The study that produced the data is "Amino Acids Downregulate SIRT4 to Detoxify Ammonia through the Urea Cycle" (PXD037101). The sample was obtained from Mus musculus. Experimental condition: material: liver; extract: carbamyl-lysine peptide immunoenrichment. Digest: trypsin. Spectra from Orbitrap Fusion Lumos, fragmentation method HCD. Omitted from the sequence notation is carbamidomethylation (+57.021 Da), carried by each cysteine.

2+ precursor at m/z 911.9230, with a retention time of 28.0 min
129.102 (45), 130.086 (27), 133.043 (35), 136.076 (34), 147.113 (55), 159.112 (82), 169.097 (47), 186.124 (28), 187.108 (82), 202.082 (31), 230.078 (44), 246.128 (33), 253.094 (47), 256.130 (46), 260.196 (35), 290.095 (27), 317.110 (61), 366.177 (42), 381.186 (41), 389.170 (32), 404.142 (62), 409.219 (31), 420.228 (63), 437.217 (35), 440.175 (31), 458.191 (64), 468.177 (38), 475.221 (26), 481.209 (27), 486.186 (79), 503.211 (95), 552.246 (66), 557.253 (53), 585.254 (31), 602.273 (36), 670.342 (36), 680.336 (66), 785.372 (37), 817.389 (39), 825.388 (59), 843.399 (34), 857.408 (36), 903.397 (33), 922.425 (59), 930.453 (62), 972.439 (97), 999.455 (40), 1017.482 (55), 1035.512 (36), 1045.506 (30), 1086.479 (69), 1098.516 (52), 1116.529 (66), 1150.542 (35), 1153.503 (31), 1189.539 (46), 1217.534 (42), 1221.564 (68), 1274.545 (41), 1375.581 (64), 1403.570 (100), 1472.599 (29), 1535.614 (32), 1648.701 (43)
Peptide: VSSDNVADLHDKYSSVS [99%]
Molecular formula: C76H119N21O31
Mass error: -3.6 ppm
Share of listed intensity explained: 39%
Bond coverage: 9 of 16
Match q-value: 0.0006
Protein match: Proteasome subunit beta type-5 (Psmb5, O55234)
Protein positions: 246-262
Measured neutral mass: 1821.831 Da
Residues the ladder does not order: V1-S2, S3-D4, K12-S17
Interpreted peaks: b5 503.211, a2 159.112, b2 187.108, b5-NH3 486.186, y11 1221.564, int. SSDN 404.142, int. SDN 317.110, y8 922.425, y9-H2O 1017.482, b2-H2O 169.097, b3-H2O 256.130, int. DLH 366.177, int. HDK 381.186, y7 785.372, b6 602.273, y6 670.342, y9 1035.512, int. ADLH 437.217, y10 1150.542, Y immonium 136.076, precursor-NH3²⁺ 903.397, b4 389.170, b11 1153.503, b6-NH3 585.254